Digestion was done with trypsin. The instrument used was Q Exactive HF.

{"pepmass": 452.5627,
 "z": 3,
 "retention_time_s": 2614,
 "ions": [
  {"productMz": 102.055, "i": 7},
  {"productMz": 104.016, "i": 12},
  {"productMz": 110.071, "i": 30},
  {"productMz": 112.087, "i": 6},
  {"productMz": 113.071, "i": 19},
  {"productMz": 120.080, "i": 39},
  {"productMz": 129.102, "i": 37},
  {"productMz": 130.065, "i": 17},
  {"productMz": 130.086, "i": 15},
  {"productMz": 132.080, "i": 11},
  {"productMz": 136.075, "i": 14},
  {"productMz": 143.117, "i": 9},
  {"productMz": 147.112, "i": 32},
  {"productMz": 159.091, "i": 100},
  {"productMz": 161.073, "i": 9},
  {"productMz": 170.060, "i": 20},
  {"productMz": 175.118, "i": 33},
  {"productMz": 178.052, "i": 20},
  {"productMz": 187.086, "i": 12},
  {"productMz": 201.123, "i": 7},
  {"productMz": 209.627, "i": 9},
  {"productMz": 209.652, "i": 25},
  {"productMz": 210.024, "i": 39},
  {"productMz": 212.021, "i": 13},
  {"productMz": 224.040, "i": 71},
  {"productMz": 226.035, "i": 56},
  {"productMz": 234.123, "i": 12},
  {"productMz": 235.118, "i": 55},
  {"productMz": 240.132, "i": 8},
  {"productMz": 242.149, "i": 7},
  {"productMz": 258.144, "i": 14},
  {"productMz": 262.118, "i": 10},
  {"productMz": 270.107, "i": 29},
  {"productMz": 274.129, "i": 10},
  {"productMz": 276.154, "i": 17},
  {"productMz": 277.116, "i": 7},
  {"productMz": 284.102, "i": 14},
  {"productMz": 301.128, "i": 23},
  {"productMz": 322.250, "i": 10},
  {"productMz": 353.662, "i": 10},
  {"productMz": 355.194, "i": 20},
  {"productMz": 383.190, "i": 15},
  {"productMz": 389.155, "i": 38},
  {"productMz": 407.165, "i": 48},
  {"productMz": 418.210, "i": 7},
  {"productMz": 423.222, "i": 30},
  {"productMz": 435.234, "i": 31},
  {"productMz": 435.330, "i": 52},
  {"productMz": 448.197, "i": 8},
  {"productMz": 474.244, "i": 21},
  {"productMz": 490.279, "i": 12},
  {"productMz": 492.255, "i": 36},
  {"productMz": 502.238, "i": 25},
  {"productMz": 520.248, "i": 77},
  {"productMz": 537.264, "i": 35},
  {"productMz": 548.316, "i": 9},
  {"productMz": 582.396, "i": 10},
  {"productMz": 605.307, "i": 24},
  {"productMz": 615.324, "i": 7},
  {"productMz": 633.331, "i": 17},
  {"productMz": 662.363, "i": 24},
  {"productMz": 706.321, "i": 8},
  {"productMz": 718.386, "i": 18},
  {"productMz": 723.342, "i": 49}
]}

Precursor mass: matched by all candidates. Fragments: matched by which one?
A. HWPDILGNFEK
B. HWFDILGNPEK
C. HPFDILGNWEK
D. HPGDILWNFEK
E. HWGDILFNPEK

Final answer: D, HPGDILWNFEK.

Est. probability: 99%
Peaks accounted for:
y1 147.112
y2 276.154
y3 423.222
y4 537.264
y5 723.342
b2 235.118
b4 407.165
b5 520.248
b6 633.331
y1-H2O 129.102
y1-NH3 130.086
y2-H2O 258.144
y5-NH3 706.321
y5-NH3²⁺ 353.662
b3-H2O 274.129
b4-H2O 389.155
b5-H2O 502.238
b6-H2O 615.324
a5 492.255
internal-NF-CO 234.123
internal-NF 262.118
internal-PGD 270.107
internal-FE 277.116
internal-WN 301.128
internal-PGDI 383.190
internal-WNF 448.197
Imm-E 102.055
Imm-H 110.071
Imm-F 120.080
Imm-W 159.091